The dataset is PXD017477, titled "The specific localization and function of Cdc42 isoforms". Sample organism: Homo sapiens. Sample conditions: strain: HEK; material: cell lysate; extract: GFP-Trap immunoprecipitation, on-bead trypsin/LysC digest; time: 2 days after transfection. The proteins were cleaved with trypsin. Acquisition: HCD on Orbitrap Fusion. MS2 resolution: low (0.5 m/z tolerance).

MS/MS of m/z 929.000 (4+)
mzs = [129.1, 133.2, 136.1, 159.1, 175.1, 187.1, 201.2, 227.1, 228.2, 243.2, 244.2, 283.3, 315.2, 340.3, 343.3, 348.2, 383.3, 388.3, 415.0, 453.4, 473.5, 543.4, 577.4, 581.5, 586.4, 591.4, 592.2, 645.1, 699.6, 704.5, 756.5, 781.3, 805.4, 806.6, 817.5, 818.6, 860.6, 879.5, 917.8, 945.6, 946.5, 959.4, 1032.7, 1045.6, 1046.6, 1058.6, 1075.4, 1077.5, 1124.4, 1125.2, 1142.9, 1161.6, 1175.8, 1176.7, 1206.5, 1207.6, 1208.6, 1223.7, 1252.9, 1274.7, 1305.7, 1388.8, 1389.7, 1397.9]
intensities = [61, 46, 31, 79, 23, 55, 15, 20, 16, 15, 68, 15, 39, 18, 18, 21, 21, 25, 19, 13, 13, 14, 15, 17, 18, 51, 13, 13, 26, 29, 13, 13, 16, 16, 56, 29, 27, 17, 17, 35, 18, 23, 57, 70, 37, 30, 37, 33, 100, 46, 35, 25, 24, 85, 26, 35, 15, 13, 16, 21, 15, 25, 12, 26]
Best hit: SVGVFEAFYNSVKPIQIINSTIEMVKPGKFPSGK via the M+1 peak
Reliability: 65%
Close rivals: SVGVFEAFYN(+0.98)SVKPIQIINSTIEMVKPGKFPSGK - 5%; something else - 30%
Peak labels, assuming the first: 129.1 [y1-H2O]; 136.1 [Imm-Y]; 159.1 [a2]; 187.1 [b2]; 244.2 [b3]; 343.3 [b4]; 388.3 [y4]; 473.5 [y9++]; 817.5 [y8]; 818.6 [y8 M+1]; 860.6 [y16++]; 945.6 [y9]; 946.5 [y9 M+1]; 959.4 [y26+++]; 1075.4 [y29+++]; 1124.4 [y30+++]; 1142.9 [y21++]; 1175.8 [y11]